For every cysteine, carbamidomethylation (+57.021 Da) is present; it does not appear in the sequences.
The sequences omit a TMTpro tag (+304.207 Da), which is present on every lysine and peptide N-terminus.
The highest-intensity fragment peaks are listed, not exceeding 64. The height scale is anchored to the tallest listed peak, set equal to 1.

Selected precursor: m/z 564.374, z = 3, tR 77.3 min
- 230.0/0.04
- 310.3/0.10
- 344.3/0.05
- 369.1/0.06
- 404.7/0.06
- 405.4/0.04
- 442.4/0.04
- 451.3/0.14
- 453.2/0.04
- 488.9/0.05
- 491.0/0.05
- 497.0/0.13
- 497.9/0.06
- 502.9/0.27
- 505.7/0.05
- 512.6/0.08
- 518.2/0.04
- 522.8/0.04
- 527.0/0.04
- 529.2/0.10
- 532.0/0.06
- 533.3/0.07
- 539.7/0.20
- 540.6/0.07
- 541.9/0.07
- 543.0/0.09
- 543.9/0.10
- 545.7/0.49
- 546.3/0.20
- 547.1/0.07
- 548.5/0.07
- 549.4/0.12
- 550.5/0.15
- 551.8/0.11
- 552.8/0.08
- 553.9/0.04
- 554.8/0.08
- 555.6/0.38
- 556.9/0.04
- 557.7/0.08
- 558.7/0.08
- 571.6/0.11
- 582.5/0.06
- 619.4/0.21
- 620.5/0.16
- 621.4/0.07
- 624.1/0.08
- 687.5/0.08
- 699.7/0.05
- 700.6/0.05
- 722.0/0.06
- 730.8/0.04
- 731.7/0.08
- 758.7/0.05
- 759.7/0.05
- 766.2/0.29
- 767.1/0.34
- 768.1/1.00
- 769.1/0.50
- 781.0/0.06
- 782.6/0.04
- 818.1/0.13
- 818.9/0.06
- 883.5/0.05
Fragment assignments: 442.4 -> y5++; 451.3 -> y1+; 502.9 -> b4++; 550.5 -> y2+; 571.6 -> b5++; 687.5 -> y3+; 883.5 -> y5+
Peptide: KAPVHVK - 99%
PTMs: only the fixed ones; Bond coverage: 4 of 6; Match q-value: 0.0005; Organism: Homo sapiens; Stretches of unproven order: K1-A2, P3-V4

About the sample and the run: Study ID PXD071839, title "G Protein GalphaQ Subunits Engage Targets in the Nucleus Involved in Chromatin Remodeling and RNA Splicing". Sample from Homo sapiens. Cleaved with trypsin. Acquisition: CID on Orbitrap Fusion. Fragments were measured at unit resolution, so match them within 0.5 m/z.